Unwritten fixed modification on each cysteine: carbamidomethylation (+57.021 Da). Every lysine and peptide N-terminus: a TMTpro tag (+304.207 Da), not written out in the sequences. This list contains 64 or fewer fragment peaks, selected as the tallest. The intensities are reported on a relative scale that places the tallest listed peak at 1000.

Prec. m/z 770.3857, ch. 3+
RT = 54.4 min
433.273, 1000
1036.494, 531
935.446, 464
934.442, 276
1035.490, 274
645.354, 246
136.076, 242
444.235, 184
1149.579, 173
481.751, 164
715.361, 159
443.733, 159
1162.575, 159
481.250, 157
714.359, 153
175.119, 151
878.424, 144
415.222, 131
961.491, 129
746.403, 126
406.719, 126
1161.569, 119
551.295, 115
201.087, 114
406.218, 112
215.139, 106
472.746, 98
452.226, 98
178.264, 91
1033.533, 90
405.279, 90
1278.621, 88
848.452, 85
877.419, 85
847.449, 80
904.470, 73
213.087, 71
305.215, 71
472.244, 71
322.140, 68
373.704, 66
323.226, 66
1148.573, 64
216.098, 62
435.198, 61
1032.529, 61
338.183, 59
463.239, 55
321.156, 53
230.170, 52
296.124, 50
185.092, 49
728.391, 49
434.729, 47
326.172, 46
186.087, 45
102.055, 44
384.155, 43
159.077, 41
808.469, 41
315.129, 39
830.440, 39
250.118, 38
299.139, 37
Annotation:
175.12 y1+ +R
338.18 y2+ +Y
452.23 y3+ +N
551.30 y4+ +V
714.36 y5+ +Y
877.42 y6+ +Y
934.44 y7+ +G
1035.49 y8+ +T
1148.57 y9+ +I
433.27 b1+ +Q
645.35 b3+ +PD
746.40 b4+ +T
847.45 b5+ +T
904.47 b6+ +G
961.49 b7+ +G
1032.53 b8+ +A
1161.57 b9+ +E
321.16 y2-NH3+
435.20 y3-NH3+
728.39 b4-H2O+
405.28 a1+
159.08 internal-TG
185.09 internal-PD-CO
186.09 internal-GGA
201.09 internal-AE
213.09 internal-PD
215.14 internal-IT
216.10 internal-TGG
315.13 internal-GGAE
322.14 internal-TGY
384.16 internal-GYY
415.22 internal-AEIT
102.06 Imm-E
136.08 Imm-Y
305.22 intact tag
848.45 b5+ iso1
1162.58 b9+ iso1
Ranking:
1. QPDTTGGAEITGYYVNYR [0.99]
Mods: only the fixed ones; Formula: C96[13C]7H154N24[15N]2O34; Monoisotopic mass: 2308.1296 Da; Bond coverage: 16 of 17; Source protein: Myomesin-1 (Myom1, Q62234); Location: 938-955; Neutral mass: 2308.135 Da; Order not shown by the fragments: P2-D3

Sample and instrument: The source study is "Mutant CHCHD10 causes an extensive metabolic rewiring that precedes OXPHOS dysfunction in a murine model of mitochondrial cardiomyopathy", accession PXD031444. This one is from Mus musculus. Experimental condition: material: heart. The digestion used trypsin. Note that the data were acquired on Orbitrap Fusion Lumos with HCD fragmentation.